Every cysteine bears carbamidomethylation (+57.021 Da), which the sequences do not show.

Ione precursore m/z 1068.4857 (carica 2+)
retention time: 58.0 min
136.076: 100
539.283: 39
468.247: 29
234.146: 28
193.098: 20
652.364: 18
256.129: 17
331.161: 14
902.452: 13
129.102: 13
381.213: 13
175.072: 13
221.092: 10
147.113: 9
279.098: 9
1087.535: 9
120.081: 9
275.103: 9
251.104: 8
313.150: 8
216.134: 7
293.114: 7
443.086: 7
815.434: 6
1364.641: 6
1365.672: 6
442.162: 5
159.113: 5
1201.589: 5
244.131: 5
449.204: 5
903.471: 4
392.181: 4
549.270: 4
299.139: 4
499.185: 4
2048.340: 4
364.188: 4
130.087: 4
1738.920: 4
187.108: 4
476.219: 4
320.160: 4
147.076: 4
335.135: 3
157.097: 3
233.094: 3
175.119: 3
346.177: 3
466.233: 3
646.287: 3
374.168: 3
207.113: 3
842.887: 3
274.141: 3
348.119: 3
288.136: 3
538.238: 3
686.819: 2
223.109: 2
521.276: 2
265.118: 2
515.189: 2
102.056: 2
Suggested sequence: SSVGYYDYNGQSYIASFSK
Assignment confidence: secure, 99%
Mass error: +4.0 ppm
Matched intensity: 83%
Cleavages seen: 14 of 18
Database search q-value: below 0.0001
Order not shown by the fragments: Y5-D7, G10-Q11
Peak annotations:
136.076: 100 "imm. Y"
539.283: 39 "y5"
468.247: 29 "y4"
234.146: 28 "y2"
193.098: 20 "internal GY-28"
652.364: 18 "y6"
256.129: 17 "b3-18"
331.161: 14 "b4"
902.452: 13 "y8"
129.102: 13 "y1-18"
381.213: 13 "y3"
175.072: 13 "b2"
221.092: 10 "internal GY"
147.113: 9 "y1"
279.098: 9 "internal YD"
1087.535: 9 "y10"
120.081: 9 "imm. F"
275.103: 9 "none"
251.104: 8 "internal SY"
313.150: 8 "b4-18"
216.134: 7 "y2-18"
293.114: 7 "none"
443.086: 7 "none"
815.434: 6 "y7"
1364.641: 6 "y12"
1365.672: 6 "none"
442.162: 5 "internal YYD"
159.113: 5 "internal SV-28"
1201.589: 5 "y11"
244.131: 5 "internal SVG"
449.204: 5 "none"
903.471: 4 "none"
392.181: 4 "none"
549.270: 4 "none"
299.139: 4 "none"
499.185: 4 "internal GYYD"
2048.340: 4 "none"
364.188: 4 "y3-17"
130.087: 4 "y1-17"
1738.920: 4 "none"
187.108: 4 "internal SV"
476.219: 4 "b5-18"
320.160: 4 "internal VGY"
147.076: 4 "a2"
335.135: 3 "internal YNG"
157.097: 3 "internal VG"
233.094: 3 "internal SY-18"
175.119: 3 "none"
346.177: 3 "none"
466.233: 3 "none"
646.287: 3 "none"
374.168: 3 "none"
207.113: 3 "none"
842.887: 3 "none"
274.141: 3 "b3"
348.119: 3 "none"
288.136: 3 "none"
538.238: 3 "none"
686.819: 2 "none"
223.109: 2 "internal SY-28"
521.276: 2 "y5-18"
265.118: 2 "none"
515.189: 2 "none"
102.056: 2 "none"

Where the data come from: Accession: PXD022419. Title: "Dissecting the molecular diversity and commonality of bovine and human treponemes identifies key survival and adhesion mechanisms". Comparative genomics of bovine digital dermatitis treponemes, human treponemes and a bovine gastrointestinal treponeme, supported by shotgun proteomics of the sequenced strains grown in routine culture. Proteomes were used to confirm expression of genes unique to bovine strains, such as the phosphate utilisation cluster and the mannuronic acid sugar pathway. Sample conditions: material: cell pellet. Enzyme: trypsin. Acquisition was done on Q Exactive.